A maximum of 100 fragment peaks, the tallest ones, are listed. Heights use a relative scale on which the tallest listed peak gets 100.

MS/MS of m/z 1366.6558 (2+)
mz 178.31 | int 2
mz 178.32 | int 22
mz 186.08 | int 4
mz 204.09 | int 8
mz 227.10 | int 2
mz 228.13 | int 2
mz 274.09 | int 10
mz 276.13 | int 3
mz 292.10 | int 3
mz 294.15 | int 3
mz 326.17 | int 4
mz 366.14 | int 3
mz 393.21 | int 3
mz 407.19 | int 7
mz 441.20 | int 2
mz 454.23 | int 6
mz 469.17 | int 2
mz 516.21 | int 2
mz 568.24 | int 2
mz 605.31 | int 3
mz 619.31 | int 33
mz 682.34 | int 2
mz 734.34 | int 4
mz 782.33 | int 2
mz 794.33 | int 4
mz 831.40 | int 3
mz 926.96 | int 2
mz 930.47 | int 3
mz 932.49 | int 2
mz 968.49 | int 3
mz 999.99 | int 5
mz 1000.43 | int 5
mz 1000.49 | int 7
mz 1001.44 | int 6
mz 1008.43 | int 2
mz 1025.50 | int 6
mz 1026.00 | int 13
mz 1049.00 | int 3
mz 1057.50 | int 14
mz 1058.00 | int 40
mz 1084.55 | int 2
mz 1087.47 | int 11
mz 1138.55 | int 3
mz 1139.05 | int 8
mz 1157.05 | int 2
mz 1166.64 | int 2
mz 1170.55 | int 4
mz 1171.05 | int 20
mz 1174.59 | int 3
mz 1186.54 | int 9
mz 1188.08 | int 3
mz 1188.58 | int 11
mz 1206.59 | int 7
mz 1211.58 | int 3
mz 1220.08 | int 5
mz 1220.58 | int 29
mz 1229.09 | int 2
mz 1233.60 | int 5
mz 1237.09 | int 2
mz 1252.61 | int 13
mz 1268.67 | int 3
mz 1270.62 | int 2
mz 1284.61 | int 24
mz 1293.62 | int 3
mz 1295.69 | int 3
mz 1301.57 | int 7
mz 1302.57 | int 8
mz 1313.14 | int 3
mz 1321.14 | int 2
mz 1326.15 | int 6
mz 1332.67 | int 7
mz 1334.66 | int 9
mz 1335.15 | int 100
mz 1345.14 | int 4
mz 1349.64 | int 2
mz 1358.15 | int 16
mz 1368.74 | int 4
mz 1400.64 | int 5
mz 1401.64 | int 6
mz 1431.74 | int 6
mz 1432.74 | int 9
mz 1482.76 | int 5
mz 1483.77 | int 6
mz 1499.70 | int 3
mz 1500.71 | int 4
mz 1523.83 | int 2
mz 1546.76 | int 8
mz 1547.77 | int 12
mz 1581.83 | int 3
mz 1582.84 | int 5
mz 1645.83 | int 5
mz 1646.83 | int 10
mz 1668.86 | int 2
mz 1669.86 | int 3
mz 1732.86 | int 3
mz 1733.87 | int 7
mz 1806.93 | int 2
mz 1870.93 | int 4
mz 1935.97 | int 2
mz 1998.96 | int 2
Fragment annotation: y2 = 294.15, y3 = 393.21, y5 = 619.31, y6 = 734.34, y8 = 1000.43, y9 = 1087.47, y10 = 1186.54, y11 = 1301.57, y12 = 1400.64, y13 = 1499.70, b5 = 605.31, b7 = 831.40, b8 = 930.47, b11 = 1233.60, b12 = 1332.67, b13 = 1431.74, b14 = 1546.76, b15 = 1645.83, b16 = 1732.86, b18 = 1998.96, b18++ = 999.99, b19++ = 1057.50, b21++ = 1170.55, b22++ = 1220.08, y2-H2O = 276.13, y23-NH3++ = 1284.61, b12-CH4SO = 1268.67, b14-CH4SO = 1482.76, b15-CH4SO = 1581.83, b16-CH4SO = 1668.86, b19-NH3++ = 1049.00, b22-NH3++ = 1211.58, parent-CH4SO++ = 1334.66, parent-NH3++ = 1358.15, int. PEV = 326.17, int. DPEV = 441.20, int. PEVQ = 454.23, int. SHED = 469.17, b18++ 13C = 1000.49, y8 13C = 1001.44, y11 13C = 1302.57, y12 13C = 1401.64, b13 13C = 1432.74, b14-CH4SO 13C = 1483.77, y13 13C = 1500.71, b14 13C = 1547.77, b15-CH4SO 13C = 1582.84, b15 13C = 1646.83, b16-CH4SO 13C = 1669.86
Call: M[+15.9949]ISRTPEVTCVVVDVSHEDPEVQF, confident
Molecular formula: C117H186N30O41S2 | Monoisotopic mass: 2731.2833 Da | Precursor mass error: +5.0 ppm | Explained intensity: 44% | Precursor neutral mass: 2731.297 Da | Order taken from the database: M1-T5, P6-E7, T9-V11, H17-E18, P20-E21, Q23-F24

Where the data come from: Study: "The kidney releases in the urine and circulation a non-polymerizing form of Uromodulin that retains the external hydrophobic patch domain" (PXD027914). Sampled organism(s): Homo sapiens. Proteins were digested with chymotrypsin. Note that fragmentation was by HCD.